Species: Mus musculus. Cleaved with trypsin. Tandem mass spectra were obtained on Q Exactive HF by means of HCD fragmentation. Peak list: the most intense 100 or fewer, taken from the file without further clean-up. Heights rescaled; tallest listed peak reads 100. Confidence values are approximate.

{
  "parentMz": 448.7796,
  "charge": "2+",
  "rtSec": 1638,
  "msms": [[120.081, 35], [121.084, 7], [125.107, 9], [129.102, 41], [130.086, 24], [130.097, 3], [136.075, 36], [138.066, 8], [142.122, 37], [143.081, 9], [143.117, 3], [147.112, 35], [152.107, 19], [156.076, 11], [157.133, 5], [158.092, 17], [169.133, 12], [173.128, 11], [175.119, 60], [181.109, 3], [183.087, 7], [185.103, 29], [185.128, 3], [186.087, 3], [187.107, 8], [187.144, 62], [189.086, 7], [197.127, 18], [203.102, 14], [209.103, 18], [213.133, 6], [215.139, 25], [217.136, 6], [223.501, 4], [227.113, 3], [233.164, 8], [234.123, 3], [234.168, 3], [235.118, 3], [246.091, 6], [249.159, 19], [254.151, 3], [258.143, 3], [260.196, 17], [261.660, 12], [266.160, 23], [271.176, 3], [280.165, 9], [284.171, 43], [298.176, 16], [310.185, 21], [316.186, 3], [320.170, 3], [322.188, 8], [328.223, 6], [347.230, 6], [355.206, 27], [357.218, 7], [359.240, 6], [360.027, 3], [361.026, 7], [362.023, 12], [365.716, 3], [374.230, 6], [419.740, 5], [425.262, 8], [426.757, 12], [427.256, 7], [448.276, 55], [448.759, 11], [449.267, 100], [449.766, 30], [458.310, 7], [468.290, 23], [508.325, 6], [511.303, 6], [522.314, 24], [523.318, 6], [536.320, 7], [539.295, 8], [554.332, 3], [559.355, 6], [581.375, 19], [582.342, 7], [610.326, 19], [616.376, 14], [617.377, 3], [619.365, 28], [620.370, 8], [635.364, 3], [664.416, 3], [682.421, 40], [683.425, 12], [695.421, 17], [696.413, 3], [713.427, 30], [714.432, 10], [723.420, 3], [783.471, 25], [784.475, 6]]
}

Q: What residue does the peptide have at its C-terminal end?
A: Lysine (K).

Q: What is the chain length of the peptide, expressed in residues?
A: Its length is 8 residues.

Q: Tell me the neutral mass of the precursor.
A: Using (m/z − 1.00728) × 2, the mass is 895.545 Da.

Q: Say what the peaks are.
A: y1+ = 147.112, y2+ = 284.171, y3+ = 355.206, y4+ = 468.290, y5+ = 581.375, y6+ = 682.421, y7+ = 783.471, b2+ = 215.139, b3+ = 316.186, y1-H2O+ = 129.102, y1-NH3+ = 130.086, y2-H2O+ = 266.160, y6-H2O+ = 664.416, b2-H2O+ = 197.127, b3-H2O+ = 298.176, a2+ = 187.144, int(LAH) = 322.188, int(TLL) = 328.223, y6+ isotope = 683.425, y7+ isotope = 784.475

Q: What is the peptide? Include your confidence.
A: LTTLLAHK
Match confidence: 0.99

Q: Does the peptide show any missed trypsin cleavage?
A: The peptide contains none.

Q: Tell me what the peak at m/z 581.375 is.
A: That peak, m/z 581.375, is y5+: the last 5 residues (LLAHK), charge 1+.